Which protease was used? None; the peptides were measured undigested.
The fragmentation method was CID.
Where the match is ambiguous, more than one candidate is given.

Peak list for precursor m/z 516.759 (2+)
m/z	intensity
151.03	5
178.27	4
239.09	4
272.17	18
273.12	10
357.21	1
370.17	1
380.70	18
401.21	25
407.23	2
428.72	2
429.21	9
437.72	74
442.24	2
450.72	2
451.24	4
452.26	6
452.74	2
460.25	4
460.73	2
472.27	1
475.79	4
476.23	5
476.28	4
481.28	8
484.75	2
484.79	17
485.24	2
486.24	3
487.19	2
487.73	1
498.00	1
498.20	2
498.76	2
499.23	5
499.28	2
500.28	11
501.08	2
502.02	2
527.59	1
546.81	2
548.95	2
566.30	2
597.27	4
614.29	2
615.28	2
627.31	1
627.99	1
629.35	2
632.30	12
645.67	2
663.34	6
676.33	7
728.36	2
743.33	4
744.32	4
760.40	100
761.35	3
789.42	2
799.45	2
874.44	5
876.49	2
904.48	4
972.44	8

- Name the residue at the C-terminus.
  R = arginine.

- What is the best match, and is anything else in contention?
  ASNPYVEPR
Chance of being right: 99%
Other candidates: -

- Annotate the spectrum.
  272.17 [y2]; 273.12 [b3]; 370.17 [b4]; 380.70 [y6(2+)]; 401.21 [y3]; 428.72 [y7-H2O(2+)]; 429.21 [y7-NH3(2+)]; 437.72 [y7(2+)]; 500.28 [y4]; 614.29 [b6-H2O]; 615.28 [b6-NH3]; 632.30 [b6]; 663.34 [y5]; 743.33 [b7-H2O]; 744.32 [b7-NH3]; 760.40 [y6]; 761.35 [b7]; 874.44 [y7]
Looks chimeric with: ATAIGM[Oxidation]PVEK [z=2] - 357.21 [b4]; 472.27 [y4]; 676.33 [y6]; 789.42 [y7]